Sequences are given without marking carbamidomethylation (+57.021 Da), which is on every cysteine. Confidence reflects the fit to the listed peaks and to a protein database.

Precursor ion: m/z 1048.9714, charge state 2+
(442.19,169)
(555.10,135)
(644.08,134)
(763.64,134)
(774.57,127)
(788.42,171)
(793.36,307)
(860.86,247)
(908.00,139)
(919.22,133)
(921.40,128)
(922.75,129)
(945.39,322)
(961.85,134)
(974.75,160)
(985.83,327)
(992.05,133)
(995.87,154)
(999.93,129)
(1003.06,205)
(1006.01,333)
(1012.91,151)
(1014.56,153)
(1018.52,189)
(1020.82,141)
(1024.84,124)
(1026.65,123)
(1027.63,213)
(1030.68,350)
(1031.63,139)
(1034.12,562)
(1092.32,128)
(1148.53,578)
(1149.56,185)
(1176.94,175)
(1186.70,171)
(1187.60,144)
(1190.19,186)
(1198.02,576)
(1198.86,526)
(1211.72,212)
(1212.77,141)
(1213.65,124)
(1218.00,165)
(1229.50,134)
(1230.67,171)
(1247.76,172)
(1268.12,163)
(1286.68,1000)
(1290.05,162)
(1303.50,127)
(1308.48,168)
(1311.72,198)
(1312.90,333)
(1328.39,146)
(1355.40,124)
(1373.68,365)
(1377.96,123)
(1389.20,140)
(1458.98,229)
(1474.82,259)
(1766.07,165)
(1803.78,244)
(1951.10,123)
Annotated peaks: y10 = 1286.68 | y11 = 1373.68 | y7 = 945.39 | b7-H2O = 793.36 | y12 = 1474.82 | b15 = 1803.78 | b4-H2O = 442.19 | y10++ = 644.08 | y16++ = 992.05
Rank 1: [Carbamyl]-ADETYTSPEDYFLDIFK
Confidence: 80%
Alternatives: anything else (20%)
Observed mass: 2095.928 Da

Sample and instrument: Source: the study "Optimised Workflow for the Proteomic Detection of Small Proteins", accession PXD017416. The sample comes from Bacillus subtilis subsp. subtilis str. 168. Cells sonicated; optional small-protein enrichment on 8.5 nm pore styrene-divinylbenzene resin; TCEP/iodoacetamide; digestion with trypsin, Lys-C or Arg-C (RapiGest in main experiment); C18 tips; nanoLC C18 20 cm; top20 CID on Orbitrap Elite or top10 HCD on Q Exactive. Digestion: trypsin. Fragmentation was done with CID. Fragment m/z values are accurate only to about 0.5.